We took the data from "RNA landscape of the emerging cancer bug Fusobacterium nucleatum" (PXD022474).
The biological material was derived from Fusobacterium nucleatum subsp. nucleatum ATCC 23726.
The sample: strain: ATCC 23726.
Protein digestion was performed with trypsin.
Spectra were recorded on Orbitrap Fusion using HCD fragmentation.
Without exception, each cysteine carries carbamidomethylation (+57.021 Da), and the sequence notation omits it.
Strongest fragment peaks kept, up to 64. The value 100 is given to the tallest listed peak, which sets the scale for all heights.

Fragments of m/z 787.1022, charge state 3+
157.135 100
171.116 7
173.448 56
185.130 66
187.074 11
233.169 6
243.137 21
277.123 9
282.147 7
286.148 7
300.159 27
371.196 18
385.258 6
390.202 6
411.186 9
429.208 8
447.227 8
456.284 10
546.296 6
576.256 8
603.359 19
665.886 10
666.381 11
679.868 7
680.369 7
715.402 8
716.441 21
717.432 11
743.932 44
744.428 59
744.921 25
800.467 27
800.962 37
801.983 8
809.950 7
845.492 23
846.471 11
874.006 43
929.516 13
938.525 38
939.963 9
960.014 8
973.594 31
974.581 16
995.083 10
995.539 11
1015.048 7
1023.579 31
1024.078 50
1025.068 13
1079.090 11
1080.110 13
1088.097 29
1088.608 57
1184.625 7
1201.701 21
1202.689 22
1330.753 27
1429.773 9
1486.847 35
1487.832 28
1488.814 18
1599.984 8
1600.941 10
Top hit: ALEGLEFLGVELDKEINSVRK (prob. 0.99)
Formula: C105H175N27O34; Intensity explained: 72%; Backbone bonds with an ion: 15 of 20; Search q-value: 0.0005; Neutral mass: 2358.285 Da; Order not fixed by the main ion series: A1-L2, N17-K21
Peak identities: 157.14 = a(2) | 171.12 = GL internal | 185.13 = b(2) | 187.07 = EG internal | 243.14 = LE internal | 277.12 = EF internal | 282.15 = LEG-H2O internal | 300.16 = LEG internal | 371.20 = b(4) | 385.26 = y(3)-NH3 | 447.23 = GLEF internal | 603.36 = y(5) | 665.89 = y(11) 2+ | 715.40 = y(12) 2+ | 716.44 = y(6) | 743.93 = y(13) 2+ | 744.43 = y(13) 2+ M+1 | 800.47 = y(14) 2+ | 800.96 = y(14) 2+ M+1 | 845.49 = y(7) | 874.01 = y(15) 2+ | 929.52 = y(16)-H2O 2+ | 938.53 = y(16) 2+ | 973.59 = y(8) | 995.08 = y(17) 2+ | 1015.05 = y(18)-NH3 2+ | 1023.58 = y(18) 2+ | 1024.08 = y(18) 2+ M+1 | 1079.09 = y(19)-H2O 2+ | 1088.10 = y(19) 2+ | 1088.61 = y(9) | 1201.70 = y(10) | 1330.75 = y(11) | 1429.77 = y(12) | 1486.85 = y(13)